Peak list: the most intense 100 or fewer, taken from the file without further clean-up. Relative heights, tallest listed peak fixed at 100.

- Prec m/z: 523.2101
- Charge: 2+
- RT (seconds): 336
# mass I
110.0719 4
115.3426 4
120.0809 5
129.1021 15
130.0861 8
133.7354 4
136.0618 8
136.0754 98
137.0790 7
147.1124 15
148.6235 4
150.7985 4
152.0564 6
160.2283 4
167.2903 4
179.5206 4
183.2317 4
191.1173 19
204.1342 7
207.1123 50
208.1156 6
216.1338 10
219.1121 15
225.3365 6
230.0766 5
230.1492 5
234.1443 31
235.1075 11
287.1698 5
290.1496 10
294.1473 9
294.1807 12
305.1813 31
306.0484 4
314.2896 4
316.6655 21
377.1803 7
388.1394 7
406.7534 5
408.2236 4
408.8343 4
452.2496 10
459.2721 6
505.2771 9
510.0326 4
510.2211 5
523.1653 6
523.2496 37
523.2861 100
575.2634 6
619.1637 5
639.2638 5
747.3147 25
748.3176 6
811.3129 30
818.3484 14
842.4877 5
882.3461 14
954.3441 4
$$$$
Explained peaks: 136.0754 [immonium Y]; 207.1123 [a_2]; 811.3129 [y_7]; 747.3147 [y_7-CH4SO]; 129.1021 [y_1-H2O]; 147.1124 [y_1]; 882.3461 [y_8]; 818.3484 [y_8-CH4SO]; 235.1075 [b_2]; 294.1473 [y_2]; 130.0861 [y_1-NH3]; 137.0790 [immonium Y iso1]; 575.2634 [y_5-CH4SO]; 748.3176 [y_7-CH4SO iso1]; 208.1156 [a_2 iso1]; 639.2638 [y_5]; 510.2211 [y_4]; 230.1492 [y_2-CH4SO]
Candidate sequences:
1. YAGDESEM(ox)K	0.99
PTMs: oxidation on M8
Theoretical neutral mass: 1044.4070 Da
Precursor error: -1.3 ppm
Explained intensity: 42%
Bond coverage: 6 of 8
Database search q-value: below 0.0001
Order not shown by the fragments: G3-D4, S6-E7

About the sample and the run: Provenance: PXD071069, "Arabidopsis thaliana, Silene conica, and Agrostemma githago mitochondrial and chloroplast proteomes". Proteolysis: trypsin. Spectra were acquired by HCD fragmentation; the instrument was Q Exactive HF.